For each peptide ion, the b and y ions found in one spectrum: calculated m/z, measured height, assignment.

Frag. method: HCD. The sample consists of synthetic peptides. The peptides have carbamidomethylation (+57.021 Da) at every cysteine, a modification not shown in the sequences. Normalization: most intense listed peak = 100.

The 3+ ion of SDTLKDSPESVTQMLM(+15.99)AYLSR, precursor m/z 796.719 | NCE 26
1) 175.1190 : 16 y1
2) 203.0663 : 7 b2
3) 262.1510 : 51 y2
4) 304.1139 : 8 b3
5) 375.2350 : 49 y3
6) 378.6891 : 2 y6++
7) 417.1980 : 7 b4
8) 422.7060 : 2 b8++
9) 435.2311 : 12 y7++
10) 487.2273 : 6 b9++
11) 500.7513 : 9 y8++
12) 530.7433 : 21 b10++
13) 538.2984 : 44 y4
14) 545.2930 : 4 b5
15) 564.7806 : 14 y9++
16) 580.2775 : 17 b11++
17) 609.3355 : 60 y5
18) 615.3045 : 37 y10++
19) 630.8013 : 45 b12++
20) 660.3199 : 8 b6
21) 694.8306 : 26 b13++
22) 708.3547 : 2 y12++
23) 747.3519 : 24 b7
24) 756.3709 : 93 y6
25) 760.3509 : 43 b14++
26) 816.8929 : 12 b15++
27) 821.4024 : 2 y14++
28) 844.4047 : 3 b8
29) 869.4550 : 100 y7
30) 890.4106 : 13 b16++
31) 925.9291 : 12 b17++
32) 973.4473 : 22 b9
33) 1000.4954 : 74 y8
34) 1007.4608 : 3 b18++
35) 1060.4794 : 30 b10
36) 1064.0028 : 6 b19++
37) 1093.5452 : 3 y19++
38) 1128.5540 : 43 y9
39) 1159.5477 : 38 b11
40) 1229.6017 : 34 y10
41) 1260.5955 : 11 b12
42) 1388.6539 : 8 b13

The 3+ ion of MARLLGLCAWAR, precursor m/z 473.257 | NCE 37
1) 175.1190 : 81 y1
2) 203.0849 : 3 b2
3) 246.1561 : 28 y2
4) 321.6914 : 2 b6++
5) 332.1552 : 2 y5++
6) 359.1860 : 23 b3
7) 432.2354 : 58 y3
8) 472.2701 : 12 b4
9) 503.2725 : 83 y4
10) 585.3541 : 11 b5
11) 608.3426 : 4 y10++
12) 642.3755 : 100 b6
13) 643.8611 : 14 y11++
14) 663.3032 : 76 y5
15) 755.4597 : 29 b7
16) 776.3872 : 5 y6
17) 833.4087 : 10 y7
18) 915.4903 : 3 b8
19) 946.4927 : 3 y8
20) 1059.5768 : 2 y9

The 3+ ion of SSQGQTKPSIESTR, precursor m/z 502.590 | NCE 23
1) 175.0713 : 15 b2
2) 303.1299 : 3 b3
3) 359.1799 : 2 b7++
4) 360.1514 : 3 b4
5) 363.1987 : 4 y3
6) 395.2087 : 22 y7++
7) 451.2223 : 2 b9++
8) 459.2562 : 8 y8++
9) 488.2100 : 4 b5
10) 492.2412 : 12 y4
11) 509.7800 : 14 y9++
12) 573.8093 : 8 y10++
13) 589.2576 : 5 b6
14) 602.3200 : 100 y11++
15) 605.3253 : 3 y5
16) 666.3493 : 47 y12++
17) 692.3574 : 3 y6
18) 717.3526 : 4 b7
19) 789.4101 : 15 y7

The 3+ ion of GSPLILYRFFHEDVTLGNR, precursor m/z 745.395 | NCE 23
1) 145.0608 : 5 b2
2) 242.1135 : 7 b3
3) 346.1833 : 10 y3
4) 355.1976 : 25 b4
5) 468.2816 : 29 b5
6) 520.7596 : 28 y9++
7) 560.3151 : 32 y5
8) 581.3657 : 21 b6
9) 659.3835 : 34 y6
10) 666.3666 : 49 b11++
11) 730.8879 : 41 b12++
12) 774.4105 : 35 y7
13) 788.4014 : 33 b13++
14) 827.4102 : 63 y13++
15) 837.9355 : 13 b14++
16) 883.9523 : 100 y14++
17) 888.4594 : 12 b15++
18) 903.4531 : 41 y8
19) 940.4943 : 67 y15++
20) 945.0015 : 15 b16++
21) 997.0363 : 27 y16++
22) 1040.5120 : 10 y9
23) 1045.5627 : 30 y17++
24) 1194.6670 : 9 b10

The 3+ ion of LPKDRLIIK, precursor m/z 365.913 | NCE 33
1) 147.1128 : 100 y1
2) 211.1441 : 3 b2
3) 260.1969 : 25 y2
4) 305.6872 : 13 b5++
5) 321.7367 : 3 y5++
6) 362.2292 : 48 b6++
7) 373.2809 : 2 y3
8) 379.2502 : 12 y6++
9) 418.7713 : 19 b7++
10) 443.2976 : 33 y7++
11) 454.2660 : 1 b4
12) 486.3650 : 1 y4
13) 491.8240 : 34 y8++
14) 610.3671 : 18 b5
15) 642.4661 : 9 y5
16) 723.4512 : 49 b6
17) 757.4930 : 38 y6
18) 836.5353 : 17 b7
19) 885.5880 : 23 y7

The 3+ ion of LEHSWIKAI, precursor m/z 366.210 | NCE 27
1) 132.1019 : 83 y1
2) 203.1390 : 63 y2
3) 243.1339 : 30 b2
4) 331.2340 : 100 y3
5) 380.1928 : 36 b3
6) 427.7478 : 38 y7++
7) 444.3181 : 36 y4
8) 467.2249 : 16 b4
9) 483.2638 : 78 b8++
10) 492.2691 : 41 y8++
11) 653.3042 : 62 b5
12) 717.4294 : 40 y6